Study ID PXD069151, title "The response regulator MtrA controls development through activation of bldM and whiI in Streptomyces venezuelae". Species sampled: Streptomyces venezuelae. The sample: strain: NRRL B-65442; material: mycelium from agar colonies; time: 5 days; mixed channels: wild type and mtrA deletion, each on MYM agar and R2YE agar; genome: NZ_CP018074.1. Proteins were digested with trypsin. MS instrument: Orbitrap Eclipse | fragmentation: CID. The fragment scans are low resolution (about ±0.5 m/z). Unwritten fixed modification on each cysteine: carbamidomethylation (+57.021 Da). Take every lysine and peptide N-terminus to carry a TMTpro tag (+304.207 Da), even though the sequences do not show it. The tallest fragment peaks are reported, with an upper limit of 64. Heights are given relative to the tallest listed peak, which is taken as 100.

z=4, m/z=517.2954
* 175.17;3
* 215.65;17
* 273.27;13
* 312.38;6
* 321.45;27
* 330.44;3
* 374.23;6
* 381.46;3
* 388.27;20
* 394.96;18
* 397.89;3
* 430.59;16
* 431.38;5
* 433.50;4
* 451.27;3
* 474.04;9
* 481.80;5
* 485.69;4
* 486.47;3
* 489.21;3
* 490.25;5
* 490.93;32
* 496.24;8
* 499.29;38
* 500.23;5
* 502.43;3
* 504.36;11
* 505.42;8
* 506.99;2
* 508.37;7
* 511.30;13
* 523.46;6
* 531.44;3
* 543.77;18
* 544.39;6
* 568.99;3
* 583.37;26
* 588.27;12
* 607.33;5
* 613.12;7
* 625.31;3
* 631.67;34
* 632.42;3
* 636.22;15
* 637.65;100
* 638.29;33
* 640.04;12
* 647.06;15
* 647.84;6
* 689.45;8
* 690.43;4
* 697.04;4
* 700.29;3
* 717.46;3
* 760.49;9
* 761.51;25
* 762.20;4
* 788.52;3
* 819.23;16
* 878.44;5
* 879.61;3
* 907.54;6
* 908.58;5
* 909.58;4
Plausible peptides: {"GKADGQIAGDDVRR": "almost certain, 99%"}
Modifications: only the fixed ones
Formula: C74[13C]14H150N24[15N]4O28
Monoisotopic mass: 2065.1525 Da
Error: -0.0 ppm
Matched intensity: 32%
Bond coverage: 7 of 13
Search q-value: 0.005
Order not shown by the fragments: G1-D4, G5-Q6, G9-D10, V12-R13
Explained peaks:
175.17 y1+
215.65 y3++
273.27 y4++
394.96 y7++
451.27 y8++
490.93 b4++
543.77 y10++
583.37 b6++
631.67 b13+++
640.04 b7++
717.46 y6+
761.51 b10++
788.52 y7+
819.23 b11++